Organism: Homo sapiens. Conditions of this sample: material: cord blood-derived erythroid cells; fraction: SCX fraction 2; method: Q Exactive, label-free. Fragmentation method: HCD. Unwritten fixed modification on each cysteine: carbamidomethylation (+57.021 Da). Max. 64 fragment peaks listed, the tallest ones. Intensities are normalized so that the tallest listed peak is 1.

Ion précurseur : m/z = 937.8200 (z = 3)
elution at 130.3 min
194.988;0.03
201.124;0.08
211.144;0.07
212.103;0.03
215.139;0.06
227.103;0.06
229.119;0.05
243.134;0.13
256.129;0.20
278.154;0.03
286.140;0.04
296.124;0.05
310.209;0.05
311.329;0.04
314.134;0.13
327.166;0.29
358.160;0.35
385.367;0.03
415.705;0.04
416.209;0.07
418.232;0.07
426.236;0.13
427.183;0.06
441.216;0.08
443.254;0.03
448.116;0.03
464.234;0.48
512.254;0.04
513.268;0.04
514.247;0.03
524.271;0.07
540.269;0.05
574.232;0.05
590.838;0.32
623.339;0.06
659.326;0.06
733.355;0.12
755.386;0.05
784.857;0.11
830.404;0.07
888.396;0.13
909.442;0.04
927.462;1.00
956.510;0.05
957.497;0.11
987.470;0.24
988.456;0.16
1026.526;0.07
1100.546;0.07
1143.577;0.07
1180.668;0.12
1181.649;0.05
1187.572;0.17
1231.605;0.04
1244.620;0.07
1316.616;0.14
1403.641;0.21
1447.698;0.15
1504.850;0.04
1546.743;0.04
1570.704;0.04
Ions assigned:
278.154,y2 +MK
441.216,y3 +Y
512.254,y4 +A
659.326,y5 +F
888.396,y7 +ND
987.470,y8 +V
1100.546,y9 +I
1187.572,y10 +S
1316.616,y11 +E
1403.641,y12 +S
1180.668,b9
590.838,b9^2+
358.160,internal-EVE
Sequence: [Acetyl]-LEVELRRLEDLSESIVNDFAYMK (confidence 0.90)
PTMs: acetylation on the N-terminus | Formula: C124H199N31O41S | Monoisotopic mass: 2810.4160 Da | Error: +7.9 ppm | Matched intensity: 29% | Backbone bonds with an ion: 11 of 22 | Source protein: Transmembrane emp24 domain-containing protein 10 (TMED10, P49755) | Protein positions: 147-169 | Taxon: Homo sapiens